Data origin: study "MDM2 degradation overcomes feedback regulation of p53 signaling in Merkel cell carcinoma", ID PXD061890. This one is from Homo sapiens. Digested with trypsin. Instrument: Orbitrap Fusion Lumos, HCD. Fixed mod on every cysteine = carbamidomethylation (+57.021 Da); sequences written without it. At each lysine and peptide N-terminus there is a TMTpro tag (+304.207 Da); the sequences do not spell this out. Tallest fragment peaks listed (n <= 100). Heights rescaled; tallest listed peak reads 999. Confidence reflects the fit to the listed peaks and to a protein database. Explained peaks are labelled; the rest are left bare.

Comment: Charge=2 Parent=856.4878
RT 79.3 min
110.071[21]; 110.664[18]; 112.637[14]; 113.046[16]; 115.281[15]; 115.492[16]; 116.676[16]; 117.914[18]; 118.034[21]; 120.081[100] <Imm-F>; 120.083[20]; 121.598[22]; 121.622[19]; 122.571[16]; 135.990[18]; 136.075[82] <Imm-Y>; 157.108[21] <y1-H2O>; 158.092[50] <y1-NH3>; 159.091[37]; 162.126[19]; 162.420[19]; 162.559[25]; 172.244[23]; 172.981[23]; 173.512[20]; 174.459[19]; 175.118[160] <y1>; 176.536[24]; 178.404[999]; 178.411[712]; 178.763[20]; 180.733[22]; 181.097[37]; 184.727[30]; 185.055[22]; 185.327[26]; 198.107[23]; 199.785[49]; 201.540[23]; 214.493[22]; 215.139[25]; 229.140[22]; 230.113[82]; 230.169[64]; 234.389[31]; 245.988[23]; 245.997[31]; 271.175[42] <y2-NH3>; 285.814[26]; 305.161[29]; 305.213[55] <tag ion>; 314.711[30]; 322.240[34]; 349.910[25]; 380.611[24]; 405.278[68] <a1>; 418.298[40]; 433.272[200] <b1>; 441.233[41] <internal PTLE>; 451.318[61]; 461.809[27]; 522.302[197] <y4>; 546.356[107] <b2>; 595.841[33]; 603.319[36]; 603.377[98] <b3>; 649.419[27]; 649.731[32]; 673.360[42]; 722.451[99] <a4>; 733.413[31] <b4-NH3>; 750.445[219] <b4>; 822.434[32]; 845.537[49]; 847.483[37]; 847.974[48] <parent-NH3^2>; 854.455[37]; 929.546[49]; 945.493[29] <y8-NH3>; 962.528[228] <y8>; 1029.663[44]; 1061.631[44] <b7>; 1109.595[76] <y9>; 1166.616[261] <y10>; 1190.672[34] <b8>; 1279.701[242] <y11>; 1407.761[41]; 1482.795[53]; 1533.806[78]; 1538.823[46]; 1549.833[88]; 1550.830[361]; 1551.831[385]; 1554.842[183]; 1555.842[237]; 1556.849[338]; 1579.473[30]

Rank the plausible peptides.
QLGFPTLEAYLR - 0.99